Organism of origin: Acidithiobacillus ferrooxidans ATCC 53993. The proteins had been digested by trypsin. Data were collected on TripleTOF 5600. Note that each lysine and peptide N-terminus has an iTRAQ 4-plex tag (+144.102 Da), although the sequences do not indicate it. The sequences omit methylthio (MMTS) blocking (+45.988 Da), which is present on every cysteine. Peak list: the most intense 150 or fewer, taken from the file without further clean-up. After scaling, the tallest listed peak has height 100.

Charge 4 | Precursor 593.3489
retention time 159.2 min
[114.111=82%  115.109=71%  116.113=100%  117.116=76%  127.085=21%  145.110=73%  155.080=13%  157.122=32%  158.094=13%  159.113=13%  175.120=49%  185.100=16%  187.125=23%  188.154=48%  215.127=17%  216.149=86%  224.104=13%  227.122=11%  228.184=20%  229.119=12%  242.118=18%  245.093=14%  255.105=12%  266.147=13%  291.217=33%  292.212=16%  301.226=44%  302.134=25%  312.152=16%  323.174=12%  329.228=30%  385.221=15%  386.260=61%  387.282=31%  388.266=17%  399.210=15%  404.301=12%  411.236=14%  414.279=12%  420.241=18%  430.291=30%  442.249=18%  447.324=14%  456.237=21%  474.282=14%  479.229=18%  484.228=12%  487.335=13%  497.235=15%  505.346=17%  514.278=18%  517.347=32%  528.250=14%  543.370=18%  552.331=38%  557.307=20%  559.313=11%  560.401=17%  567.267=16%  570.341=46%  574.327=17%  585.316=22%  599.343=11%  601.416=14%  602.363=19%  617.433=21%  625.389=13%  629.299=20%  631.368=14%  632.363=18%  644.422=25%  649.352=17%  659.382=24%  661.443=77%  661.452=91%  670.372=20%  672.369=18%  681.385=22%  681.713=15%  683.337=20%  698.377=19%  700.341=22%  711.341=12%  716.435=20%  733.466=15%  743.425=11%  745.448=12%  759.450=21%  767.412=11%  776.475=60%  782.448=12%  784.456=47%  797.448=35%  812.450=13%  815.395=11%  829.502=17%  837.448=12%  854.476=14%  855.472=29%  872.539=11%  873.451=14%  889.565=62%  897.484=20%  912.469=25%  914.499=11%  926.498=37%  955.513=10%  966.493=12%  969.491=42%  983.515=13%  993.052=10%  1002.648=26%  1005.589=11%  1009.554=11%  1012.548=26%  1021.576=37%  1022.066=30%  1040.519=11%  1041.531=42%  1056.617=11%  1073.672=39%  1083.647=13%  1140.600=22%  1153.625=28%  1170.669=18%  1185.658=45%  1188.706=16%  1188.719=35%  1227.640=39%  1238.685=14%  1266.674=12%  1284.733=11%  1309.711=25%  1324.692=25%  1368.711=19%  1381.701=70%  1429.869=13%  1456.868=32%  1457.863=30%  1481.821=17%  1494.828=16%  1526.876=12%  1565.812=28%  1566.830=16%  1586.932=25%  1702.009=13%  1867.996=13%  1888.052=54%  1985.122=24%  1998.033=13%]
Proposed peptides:
1) AIGPSVDELRDAILDTLKR [almost certain, 99%]
Modifications: only the fixed ones
Error: +6.0 ppm
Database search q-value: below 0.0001
Observed mass: 2369.366 Da
Residues whose order the peaks leave open: V6-D7, E8-R10
Peak identities: 114.111: reporter ion | 115.109: reporter ion | 116.113: reporter ion | 117.116: reporter ion | 145.110: whole tag | 158.094: y1-NH3 | 175.120: y1 | 188.154: a1 | 216.149: b1 | 302.134: internal-SVD | 329.228: b2 | 385.221: internal-LRD | 386.260: b3 | 430.291: y2-NH3 | 447.324: y2 | 487.335: internal-TLK | 543.370: y3-NH3 | 552.331: b5-H2O | 560.401: y3 | 570.341: b5 | 602.363: internal-DTLK | 644.422: y4-NH3 | 649.352: b11^2 | 661.452: y4 | 681.385: y17^3 | 681.713: y17^3 M+1 | 759.450: y5-NH3 | 776.475: y5 | 855.472: b15^2 | 872.539: y6-NH3 | 889.565: y6 | 897.484: b16-NH3^2 | 993.052: y16^2 | 1002.648: y7 | 1012.548: y17-H2O^2 | 1021.576: y17^2 | 1073.672: y8 | 1188.706: y9 | 1368.711: b12 | 1481.821: b13 | 1586.932: y12 | 1888.052: y15 | 1985.122: y16